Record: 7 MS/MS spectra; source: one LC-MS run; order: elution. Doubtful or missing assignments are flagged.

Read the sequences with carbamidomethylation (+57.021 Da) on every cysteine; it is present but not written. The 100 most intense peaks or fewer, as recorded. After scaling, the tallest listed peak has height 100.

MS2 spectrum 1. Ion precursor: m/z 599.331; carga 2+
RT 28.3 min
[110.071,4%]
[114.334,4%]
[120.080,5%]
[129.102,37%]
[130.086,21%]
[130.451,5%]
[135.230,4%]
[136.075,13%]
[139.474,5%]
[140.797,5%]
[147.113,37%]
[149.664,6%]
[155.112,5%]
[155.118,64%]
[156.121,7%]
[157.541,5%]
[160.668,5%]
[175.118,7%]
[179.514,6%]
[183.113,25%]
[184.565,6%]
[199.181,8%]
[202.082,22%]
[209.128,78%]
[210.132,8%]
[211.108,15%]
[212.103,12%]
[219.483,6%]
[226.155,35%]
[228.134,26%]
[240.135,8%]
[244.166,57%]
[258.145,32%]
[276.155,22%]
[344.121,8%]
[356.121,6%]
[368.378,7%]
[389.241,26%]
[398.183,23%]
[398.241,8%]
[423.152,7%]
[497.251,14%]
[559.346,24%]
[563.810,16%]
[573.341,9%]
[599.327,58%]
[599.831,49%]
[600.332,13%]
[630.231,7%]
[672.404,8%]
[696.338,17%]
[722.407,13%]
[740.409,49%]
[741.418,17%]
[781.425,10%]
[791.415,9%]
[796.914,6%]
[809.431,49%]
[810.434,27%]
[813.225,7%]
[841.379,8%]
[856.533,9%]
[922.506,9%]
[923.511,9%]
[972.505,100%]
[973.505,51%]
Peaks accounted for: 147.113 [y1 +K] | 276.155 [y2 +E] | 389.241 [y3 +L] | 559.346 [y5 +GI] | 722.407 [y6 +Y] | 972.505 [y8 +YS] | 226.155 [b2 +[Delta:H(2)C(2)]-AK] | 696.338 [b6] | 922.506 [b8 +IL] | 129.102 [y1-H2O] | 130.086 [y1-NH3] | 258.145 [y2-H2O] | 209.128 [b2-NH3] | 791.415 [b7-H2O] | 599.327 [p^2] | 136.075 [imm(Y)] | 210.132 [b2-NH3+i] | 599.831 [p^2+i] | 600.332 [p^2+2i] | 923.511 [b8+i] | 973.505 [y8+i]
Proposed peptides:
#1 [Delta:H(2)C(2)]-AKYSYGILEK - probable
Modifications: an acetaldehyde adduct on the N-terminus
Intensity explained: 52%
Species: Flavobacterium johnsoniae
Order not shown by the fragments: A1-K2, Y3-S4

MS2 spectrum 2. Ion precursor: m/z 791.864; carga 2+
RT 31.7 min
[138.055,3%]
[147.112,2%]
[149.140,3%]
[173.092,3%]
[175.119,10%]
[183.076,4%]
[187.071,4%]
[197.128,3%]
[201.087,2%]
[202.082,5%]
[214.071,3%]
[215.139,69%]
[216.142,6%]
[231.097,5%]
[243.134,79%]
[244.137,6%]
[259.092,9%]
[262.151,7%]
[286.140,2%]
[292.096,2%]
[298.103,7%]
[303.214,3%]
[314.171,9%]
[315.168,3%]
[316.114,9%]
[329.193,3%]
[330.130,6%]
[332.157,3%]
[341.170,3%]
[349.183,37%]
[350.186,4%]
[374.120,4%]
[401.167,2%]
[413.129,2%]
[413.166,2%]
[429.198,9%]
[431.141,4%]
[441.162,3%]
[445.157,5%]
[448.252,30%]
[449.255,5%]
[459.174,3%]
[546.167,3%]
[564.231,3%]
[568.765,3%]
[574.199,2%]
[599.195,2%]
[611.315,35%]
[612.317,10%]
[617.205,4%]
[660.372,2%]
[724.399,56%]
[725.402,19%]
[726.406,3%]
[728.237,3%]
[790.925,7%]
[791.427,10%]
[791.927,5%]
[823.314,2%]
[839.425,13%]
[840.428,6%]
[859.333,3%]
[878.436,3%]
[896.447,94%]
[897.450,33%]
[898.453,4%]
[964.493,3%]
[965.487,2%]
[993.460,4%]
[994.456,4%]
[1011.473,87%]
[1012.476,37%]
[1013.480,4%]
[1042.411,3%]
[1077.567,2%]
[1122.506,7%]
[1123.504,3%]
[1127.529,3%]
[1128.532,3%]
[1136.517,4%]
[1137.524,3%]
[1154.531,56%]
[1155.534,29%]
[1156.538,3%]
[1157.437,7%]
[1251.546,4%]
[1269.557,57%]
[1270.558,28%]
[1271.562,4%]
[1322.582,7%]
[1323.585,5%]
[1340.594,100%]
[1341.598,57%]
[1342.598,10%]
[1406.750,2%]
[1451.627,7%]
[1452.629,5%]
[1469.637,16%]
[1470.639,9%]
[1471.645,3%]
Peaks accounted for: 175.119 [y1 +R] | 262.151 [y2 +S] | 349.183 [y3 +S] | 448.252 [y4 +V] | 611.315 [y5 +Y] | 724.399 [y6 +L] | 839.425 [y7 +D] | 896.447 [y8 +G] | 1011.473 [y9 +D] | 1154.531 [y10 +E[Methyl]] | 1269.557 [y11 +D] | 1340.594 [y12 +A] | 1469.637 [y13 +E] | 243.134 [b2 +IE] | 314.171 [b3 +A] | 429.198 [b4 +D] | 859.333 [b8] | 332.157 [y3-NH3] | 878.436 [y8-H2O] | 993.460 [y9-H2O] | 1136.517 [y10-H2O] | 568.765 [y10-H2O^2] | 1251.546 [y11-H2O] | 1322.582 [y12-H2O] | 1451.627 [y13-H2O] | 215.139 [a2] | 173.092 [internal-EA-CO] | 183.076 [internal-EA-H2O] | 187.071 [internal-AD] | 201.087 [internal-EA] | 231.097 [internal-DE[Methyl]-CO] | 259.092 [internal-DE[Methyl]] | 286.140 [internal-GDL] | 298.103 [internal-EAD-H2O] | 316.114 [internal-EAD] | 330.130 [internal-ADE[Methyl]] | 374.120 [internal-DE[Methyl]D] | 401.167 [internal-DGDL] | 431.141 [internal-DE[Methyl]DG] | 445.157 [internal-ADE[Methyl]D] | 459.174 [internal-EADE[Methyl]] | 216.142 [a2+i] | 244.137 [b2+i] | 350.186 [y3+i] | 449.255 [y4+i] | 612.317 [y5+i] | 725.402 [y6+i] | 726.406 [y6+2i] | 840.428 [y7+i] | 897.450 [y8+i] | 898.453 [y8+2i] | 994.456 [y9-H2O+i] | 1012.476 [y9+i] | 1013.480 [y9+2i] | 1137.524 [y10-H2O+i] | 1155.534 [y10+i] | 1156.538 [y10+2i] | 1270.558 [y11+i] | 1271.562 [y11+2i] | 1323.585 [y12-H2O+i] | 1341.598 [y12+i] | 1342.598 [y12+2i] | 1452.629 [y13-H2O+i] | 1470.639 [y13+i] | 1471.645 [y13+2i]
Proposed peptides:
#1 IEADE[Methyl]DGDLYVSSR - probable
Modifications: methylation on E5
Intensity explained: 91%
Species: Flavobacterium johnsoniae
Order not shown by the fragments: none

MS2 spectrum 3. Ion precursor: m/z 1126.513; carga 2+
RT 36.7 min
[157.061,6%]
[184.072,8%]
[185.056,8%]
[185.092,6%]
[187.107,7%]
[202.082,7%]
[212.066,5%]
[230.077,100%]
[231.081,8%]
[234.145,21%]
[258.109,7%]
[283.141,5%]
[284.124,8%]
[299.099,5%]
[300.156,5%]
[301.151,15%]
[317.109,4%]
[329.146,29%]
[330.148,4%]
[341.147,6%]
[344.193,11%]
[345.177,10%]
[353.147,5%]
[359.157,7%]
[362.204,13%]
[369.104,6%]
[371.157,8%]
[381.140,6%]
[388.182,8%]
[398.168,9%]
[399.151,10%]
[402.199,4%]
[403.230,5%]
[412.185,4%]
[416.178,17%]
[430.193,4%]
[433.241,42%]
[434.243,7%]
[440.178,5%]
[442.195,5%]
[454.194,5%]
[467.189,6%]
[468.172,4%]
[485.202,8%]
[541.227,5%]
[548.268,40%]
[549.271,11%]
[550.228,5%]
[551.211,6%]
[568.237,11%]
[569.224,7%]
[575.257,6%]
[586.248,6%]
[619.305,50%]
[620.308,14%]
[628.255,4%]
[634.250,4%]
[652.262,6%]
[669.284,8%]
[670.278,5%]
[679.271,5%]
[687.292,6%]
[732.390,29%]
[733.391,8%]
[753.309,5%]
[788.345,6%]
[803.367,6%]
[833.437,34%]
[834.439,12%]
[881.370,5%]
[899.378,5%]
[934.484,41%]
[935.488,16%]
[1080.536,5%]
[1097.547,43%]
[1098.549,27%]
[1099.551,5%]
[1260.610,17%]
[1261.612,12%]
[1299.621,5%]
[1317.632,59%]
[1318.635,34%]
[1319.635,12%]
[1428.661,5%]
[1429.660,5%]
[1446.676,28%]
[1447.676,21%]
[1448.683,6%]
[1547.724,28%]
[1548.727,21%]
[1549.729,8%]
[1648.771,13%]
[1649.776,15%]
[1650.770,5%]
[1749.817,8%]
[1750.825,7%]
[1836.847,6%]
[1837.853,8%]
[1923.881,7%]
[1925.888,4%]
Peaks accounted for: 234.145 [y2 +SK] | 362.204 [y3 +Q] | 433.241 [y4 +A] | 548.268 [y5 +D] | 619.305 [y6 +A] | 732.390 [y7 +L] | 833.437 [y8 +T] | 934.484 [y9 +T] | 1097.547 [y10 +Y] | 1260.610 [y11 +Y] | 1317.632 [y12 +G] | 1446.676 [y13 +E] | 1547.724 [y14 +T] | 1648.771 [y15 +T] | 1749.817 [y16 +T] | 1836.847 [y17 +S] | 1923.881 [y18 +S] | 230.077 [b2 +N[Deamidated]N] | 329.146 [b3 +V] | 416.178 [b4 +S] | 344.193 [y3-H2O] | 345.177 [y3-NH3] | 1299.621 [y12-H2O] | 1428.661 [y13-H2O] | 1429.660 [y13-NH3] | 212.066 [b2-H2O] | 398.168 [b4-H2O] | 399.151 [b4-NH3] | 485.202 [b5-H2O] | 586.248 [b6-H2O] | 687.292 [b7-H2O] | 788.345 [b8-H2O] | 202.082 [a2] | 301.151 [a3] | 388.182 [a4] | 187.107 [internal-VS] | 258.109 [internal-ADA] | 300.156 [internal-LAD] | 231.081 [b2+i] | 330.148 [b3+i] | 434.243 [y4+i] | 549.271 [y5+i] | 620.308 [y6+i] | 733.391 [y7+i] | 834.439 [y8+i] | 935.488 [y9+i] | 1098.549 [y10+i] | 1099.551 [y10+2i] | 1261.612 [y11+i] | 1318.635 [y12+i] | 1319.635 [y12+2i] | 1447.676 [y13+i] | 1448.683 [y13+2i] | 1548.727 [y14+i] | 1549.729 [y14+2i] | 1649.776 [y15+i] | 1650.770 [y15+2i] | 1750.825 [y16+i] | 1837.853 [y17+i]
Proposed peptides:
#1 N[Deamidated]NVSSTTTEGYYTTLADAQSK - possible
#2 NN[Deamidated]VSSTTTEGYYTTLADAQSK - possible
The peaks do not settle the modification site.
Species: Flavobacterium johnsoniae

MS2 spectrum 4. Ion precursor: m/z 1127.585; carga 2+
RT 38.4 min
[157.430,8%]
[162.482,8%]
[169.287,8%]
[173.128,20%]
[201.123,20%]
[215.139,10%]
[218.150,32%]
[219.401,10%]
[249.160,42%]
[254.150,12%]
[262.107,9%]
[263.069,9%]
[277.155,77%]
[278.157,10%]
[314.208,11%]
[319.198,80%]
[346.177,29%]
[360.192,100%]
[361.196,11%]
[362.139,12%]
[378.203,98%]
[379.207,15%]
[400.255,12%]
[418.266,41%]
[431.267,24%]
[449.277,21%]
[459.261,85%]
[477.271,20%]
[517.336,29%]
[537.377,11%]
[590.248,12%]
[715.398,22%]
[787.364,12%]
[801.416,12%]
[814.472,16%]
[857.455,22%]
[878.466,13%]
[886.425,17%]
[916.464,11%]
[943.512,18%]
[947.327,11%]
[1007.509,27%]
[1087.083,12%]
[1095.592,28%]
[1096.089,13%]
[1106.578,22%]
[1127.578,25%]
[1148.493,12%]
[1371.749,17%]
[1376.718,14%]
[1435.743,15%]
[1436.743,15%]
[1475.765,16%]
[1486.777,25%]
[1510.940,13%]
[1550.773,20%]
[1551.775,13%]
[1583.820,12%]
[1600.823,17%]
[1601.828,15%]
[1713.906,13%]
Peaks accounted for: 218.150 [y2 +AK] | 319.198 [y3 +T] | 418.266 [y4 +V] | 517.336 [y5 +V] | 878.466 [y8 +VM[Oxidation]D] | 1007.509 [y9 +E] | 1106.578 [y10 +V] | 1435.743 [y13 +SNK] | 1550.773 [y14 +N[Deamidated]] | 277.155 [b2 +LY] | 378.203 [b3 +T] | 477.271 [b4 +V] | 1376.718 [b12] | 1475.765 [b13 +V] | 201.123 [y2-NH3] | 400.255 [y4-H2O] | 715.398 [y7-CH4SO] | 814.472 [y8-CH4SO] | 943.512 [y9-CH4SO] | 1371.749 [y13-CH4SO] | 1486.777 [y14-CH4SO] | 1600.823 [y15-CH4SO] | 1713.906 [y16-CH4SO] | 360.192 [b3-H2O] | 459.261 [b4-H2O] | 801.416 [b7-H2O] | 249.160 [a2] | 449.277 [a4] | 1095.592 [p-CH4SO^2] | 263.069 [internal-M[Oxidation]D] | 314.208 [internal-TVI] | 362.139 [internal-VM[Oxidation]D] | 278.157 [b2+i] | 361.196 [b3-H2O+i] | 379.207 [b3+i] | 1096.089 [p-CH4SO^2+i] | 1436.743 [y13+i] | 1551.775 [y14+i] | 1601.828 [y15-CH4SO+i]
Proposed peptides:
#1 LYTVINN[Deamidated]SNKVEVM[Oxidation]DVVTAK - likely
#2 LYTVINNSN[Deamidated]KVEVM[Oxidation]DVVTAK - unlikely
The peaks do not settle the modification site.
Species: Flavobacterium johnsoniae

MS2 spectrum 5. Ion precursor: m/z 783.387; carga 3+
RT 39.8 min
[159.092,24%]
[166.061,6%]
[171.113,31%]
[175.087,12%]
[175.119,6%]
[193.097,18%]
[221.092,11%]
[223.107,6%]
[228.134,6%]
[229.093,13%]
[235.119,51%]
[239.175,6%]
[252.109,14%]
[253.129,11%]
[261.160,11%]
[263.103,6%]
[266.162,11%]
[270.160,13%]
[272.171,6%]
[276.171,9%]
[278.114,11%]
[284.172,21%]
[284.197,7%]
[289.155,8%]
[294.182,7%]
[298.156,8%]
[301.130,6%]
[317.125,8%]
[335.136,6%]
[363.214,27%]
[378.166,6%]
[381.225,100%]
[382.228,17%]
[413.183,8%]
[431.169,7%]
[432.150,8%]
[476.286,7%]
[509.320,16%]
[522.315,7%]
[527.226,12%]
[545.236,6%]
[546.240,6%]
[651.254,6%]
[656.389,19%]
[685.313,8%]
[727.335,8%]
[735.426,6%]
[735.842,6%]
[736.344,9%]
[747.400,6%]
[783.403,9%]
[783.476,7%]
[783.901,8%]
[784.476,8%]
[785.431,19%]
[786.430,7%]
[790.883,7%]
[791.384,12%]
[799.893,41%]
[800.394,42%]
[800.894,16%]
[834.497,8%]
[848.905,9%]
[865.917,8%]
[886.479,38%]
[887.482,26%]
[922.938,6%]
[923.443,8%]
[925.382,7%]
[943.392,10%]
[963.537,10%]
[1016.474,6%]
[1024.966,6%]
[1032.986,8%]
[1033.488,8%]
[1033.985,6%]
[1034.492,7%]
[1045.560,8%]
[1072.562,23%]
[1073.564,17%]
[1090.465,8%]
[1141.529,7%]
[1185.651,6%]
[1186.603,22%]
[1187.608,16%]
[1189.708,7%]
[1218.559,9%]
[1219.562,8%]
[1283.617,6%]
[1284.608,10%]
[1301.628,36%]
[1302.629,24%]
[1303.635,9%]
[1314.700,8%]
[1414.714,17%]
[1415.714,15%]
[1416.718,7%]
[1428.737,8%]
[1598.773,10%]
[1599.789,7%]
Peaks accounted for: 284.172 [y2 +HK] | 381.225 [y3 +P] | 509.320 [y4 +K] | 656.389 [y5 +F] | 785.431 [y6 +E] | 886.479 [y7 +T] | 1072.562 [y8 +W] | 1186.603 [y9 +N] | 1301.628 [y10 +D] | 1414.714 [y11 +L] | 865.917 [y13^2 +NW[Oxidation]] | 922.938 [y14^2 +N] | 171.113 [b2 +GI] | 284.197 [b3 +I] | 1032.986 [b17^2] | 266.162 [y2-H2O] | 363.214 [y3-H2O] | 1283.617 [y10-H2O] | 1284.608 [y10-NH3] | 1598.773 [y12-H2O] | 799.893 [y12-H2O^2] | 193.097 [internal-GY-CO] | 221.092 [internal-GY] | 229.093 [internal-NN] | 235.119 [internal-PH] | 276.171 [internal-FK] | 278.114 [internal-YN] | 301.130 [internal-NW] | 317.125 [internal-NW[Oxidation]] | 335.136 [internal-GYN] | 378.166 [internal-TEF] | 431.169 [internal-NNW[Oxidation]] | 545.236 [internal-NW[Oxidation]LD] | 159.092 [imm(W)] | 382.228 [y3+i] | 786.430 [y6+i] | 800.394 [y12-H2O^2+i] | 800.894 [y12-H2O^2+2i] | 887.482 [y7+i] | 923.443 [y14^2+i] | 1033.488 [b17^2+i] | 1033.985 [b17^2+2i] | 1034.492 [b17^2+3i] | 1073.564 [y8+i] | 1187.608 [y9+i] | 1302.629 [y10+i] | 1303.635 [y10+2i] | 1415.714 [y11+i] | 1416.718 [y11+2i] | 1599.789 [y12-H2O+i]
Proposed peptides:
#1 GIIGYNNW[Oxidation]LDNWTEFKPHK - likely

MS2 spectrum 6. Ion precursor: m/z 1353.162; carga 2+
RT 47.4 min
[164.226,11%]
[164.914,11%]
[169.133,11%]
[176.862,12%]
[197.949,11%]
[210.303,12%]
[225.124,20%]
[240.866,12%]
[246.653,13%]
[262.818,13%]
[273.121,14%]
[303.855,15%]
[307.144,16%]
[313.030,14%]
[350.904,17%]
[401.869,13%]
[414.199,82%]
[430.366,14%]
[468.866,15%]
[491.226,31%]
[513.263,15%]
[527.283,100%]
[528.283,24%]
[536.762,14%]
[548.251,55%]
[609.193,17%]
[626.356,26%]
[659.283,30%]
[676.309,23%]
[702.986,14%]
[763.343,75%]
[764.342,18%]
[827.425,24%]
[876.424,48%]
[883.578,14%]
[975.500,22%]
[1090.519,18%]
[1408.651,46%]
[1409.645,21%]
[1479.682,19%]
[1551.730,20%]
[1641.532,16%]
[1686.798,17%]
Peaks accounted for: 307.144 [y2 +CK] | 491.226 [y4 +PS] | 548.251 [y5 +G] | 676.309 [y6 +Q] | 763.343 [y7 +S] | 876.424 [y8 +L] | 975.500 [y9 +V] | 1090.519 [y10 +D] | 1408.651 [y13 +GNF] | 1479.682 [y14 +A] | 414.199 [b4] | 527.283 [b5 +I] | 626.356 [b6 +V] | 827.425 [b8 +NS] | 659.283 [y6-NH3] | 225.124 [b2-H2O] | 273.121 [internal-TGN] | 528.283 [b5+i] | 764.342 [y7+i] | 1409.645 [y13+i]
Proposed peptides:
#1 [Acetyl]-VTGNIVNSASGLAAGNFDVLSQGPSCK - probable
Modifications: acetylation on the N-terminus
Intensity explained: 69%
Species: Flavobacterium johnsoniae
Order not shown by the fragments: V1-N4, N7-S8, A9-A13, G15-F17, P24-S25, C26-K27

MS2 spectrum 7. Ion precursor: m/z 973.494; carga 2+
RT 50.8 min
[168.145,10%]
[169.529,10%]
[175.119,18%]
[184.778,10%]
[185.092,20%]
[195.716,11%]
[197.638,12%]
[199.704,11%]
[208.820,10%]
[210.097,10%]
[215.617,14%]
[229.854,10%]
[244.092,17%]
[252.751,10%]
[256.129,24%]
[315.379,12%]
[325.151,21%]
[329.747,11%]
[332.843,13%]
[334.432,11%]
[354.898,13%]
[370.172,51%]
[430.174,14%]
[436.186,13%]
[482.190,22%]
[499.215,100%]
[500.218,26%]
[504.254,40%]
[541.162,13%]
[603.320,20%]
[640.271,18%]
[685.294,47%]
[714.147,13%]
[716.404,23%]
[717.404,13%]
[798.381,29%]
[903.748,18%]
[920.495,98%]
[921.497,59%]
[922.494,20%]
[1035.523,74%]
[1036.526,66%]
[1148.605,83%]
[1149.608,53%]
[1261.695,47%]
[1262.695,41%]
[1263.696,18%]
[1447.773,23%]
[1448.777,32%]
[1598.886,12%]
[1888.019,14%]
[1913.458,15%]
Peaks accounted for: 175.119 [y1 +R] | 504.254 [y4 +NTN] | 603.320 [y5 +V] | 716.404 [y6 +L] | 920.495 [y8 +GF] | 1035.523 [y9 +D] | 1148.605 [y10 +I] | 1261.695 [y11 +L] | 1447.773 [y12 +W] | 185.092 [b2 +[Delta:H(2)C(2)]-TG] | 256.129 [b3 +A] | 370.172 [b4 +N] | 499.215 [b5 +E] | 685.294 [b6 +W] | 798.381 [b7 +L] | 482.190 [b5-NH3] | 244.092 [internal-NE] | 430.174 [internal-NEW] | 500.218 [b5+i] | 717.404 [y6+i] | 921.497 [y8+i] | 922.494 [y8+2i] | 1036.526 [y9+i] | 1149.608 [y10+i] | 1262.695 [y11+i] | 1263.696 [y11+2i] | 1448.777 [y12+i]
Proposed peptides:
#1 [Delta:H(2)C(2)]-TGANEWLIDGFLVNTNR - probable
Modifications: an acetaldehyde adduct on the N-terminus
Intensity explained: 77%
Species: Flavobacterium johnsoniae
Order not shown by the fragments: T1-G2, G10-F11, N14-N16

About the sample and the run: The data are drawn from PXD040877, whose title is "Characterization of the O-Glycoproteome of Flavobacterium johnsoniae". The biological source of the sample is Flavobacterium johnsoniae UW101. The sample: strain: UW101; extract: SDS-PAGE gel bands, trypsin digest. Enzyme: trypsin. The peptides were measured on Orbitrap Fusion Lumos.